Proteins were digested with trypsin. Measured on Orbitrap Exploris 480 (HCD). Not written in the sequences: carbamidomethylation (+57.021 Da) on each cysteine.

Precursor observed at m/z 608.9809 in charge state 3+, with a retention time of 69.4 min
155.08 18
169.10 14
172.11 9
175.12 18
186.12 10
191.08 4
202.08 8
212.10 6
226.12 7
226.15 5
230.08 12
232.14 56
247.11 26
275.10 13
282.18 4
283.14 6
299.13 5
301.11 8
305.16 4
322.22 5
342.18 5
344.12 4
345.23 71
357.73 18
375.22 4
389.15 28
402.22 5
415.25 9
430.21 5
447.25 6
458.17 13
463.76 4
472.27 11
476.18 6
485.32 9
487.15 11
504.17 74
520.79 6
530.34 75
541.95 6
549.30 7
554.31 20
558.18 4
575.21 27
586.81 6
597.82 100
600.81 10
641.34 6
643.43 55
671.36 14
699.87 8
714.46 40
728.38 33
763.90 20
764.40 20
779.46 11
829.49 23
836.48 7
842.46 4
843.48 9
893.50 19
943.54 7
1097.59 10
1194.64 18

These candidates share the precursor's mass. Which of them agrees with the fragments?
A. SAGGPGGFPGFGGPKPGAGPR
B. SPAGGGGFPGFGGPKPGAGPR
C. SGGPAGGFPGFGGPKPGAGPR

Which one? C, SGGPAGGFPGFGGPKPGAGPR.

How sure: 90%
Matched peaks: 175.12 (y1), 202.08 (b3), 212.10 (GGP internal), 226.12 (GPA internal), 283.14 (GGPA internal), 299.13 (b4), 430.21 (PAGGF internal), 447.25 (y10++), 520.79 (y11++), 541.95 (y18+++), 549.30 (y12++), 554.31 (y6), 597.82 (y13++), 671.36 (y14++), 699.87 (y15++), 728.38 (y16++), 763.90 (y17++), 764.40 (y17++ isotope), 779.46 (y8), 836.48 (y9), 893.50 (y10), 1097.59 (y12), 1194.64 (y13)